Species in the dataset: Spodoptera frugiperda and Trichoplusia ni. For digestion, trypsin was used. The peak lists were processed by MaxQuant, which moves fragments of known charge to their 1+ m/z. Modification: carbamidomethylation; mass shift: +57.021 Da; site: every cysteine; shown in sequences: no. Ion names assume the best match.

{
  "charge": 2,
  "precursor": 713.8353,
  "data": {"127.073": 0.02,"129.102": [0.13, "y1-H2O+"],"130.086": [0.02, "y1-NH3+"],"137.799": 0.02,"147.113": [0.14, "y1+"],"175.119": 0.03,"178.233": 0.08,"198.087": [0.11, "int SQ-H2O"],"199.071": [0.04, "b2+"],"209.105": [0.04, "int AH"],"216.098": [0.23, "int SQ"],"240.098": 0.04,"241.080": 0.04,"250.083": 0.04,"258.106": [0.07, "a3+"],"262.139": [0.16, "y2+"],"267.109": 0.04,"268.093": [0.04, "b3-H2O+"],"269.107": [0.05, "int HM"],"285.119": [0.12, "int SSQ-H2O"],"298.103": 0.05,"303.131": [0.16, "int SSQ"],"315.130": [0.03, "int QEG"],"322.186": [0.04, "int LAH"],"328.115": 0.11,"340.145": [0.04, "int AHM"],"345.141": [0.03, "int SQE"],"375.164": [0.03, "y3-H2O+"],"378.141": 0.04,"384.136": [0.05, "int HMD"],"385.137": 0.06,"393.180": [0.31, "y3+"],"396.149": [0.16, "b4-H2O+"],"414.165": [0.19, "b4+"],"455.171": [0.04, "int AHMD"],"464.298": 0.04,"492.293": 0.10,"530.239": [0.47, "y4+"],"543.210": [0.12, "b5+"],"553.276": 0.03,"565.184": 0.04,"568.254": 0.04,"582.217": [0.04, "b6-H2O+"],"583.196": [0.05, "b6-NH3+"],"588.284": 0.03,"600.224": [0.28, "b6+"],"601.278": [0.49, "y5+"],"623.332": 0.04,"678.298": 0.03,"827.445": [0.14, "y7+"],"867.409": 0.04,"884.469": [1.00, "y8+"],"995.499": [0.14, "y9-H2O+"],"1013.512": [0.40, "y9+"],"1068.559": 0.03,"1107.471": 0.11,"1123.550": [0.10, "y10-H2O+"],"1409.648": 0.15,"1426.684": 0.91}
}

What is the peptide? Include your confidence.
1. [Gln->pyro-Glu]-QSSQEGLLAHMDK - 0.99

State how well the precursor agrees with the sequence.
Using the theoretical m/z of 713.8352, one obtains an error of +0.2 ppm.

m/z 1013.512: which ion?
The ion y9+ gives the peak at m/z 1013.512; it corresponds to the last 9 residues (EGLLAHMDK), charge 1+.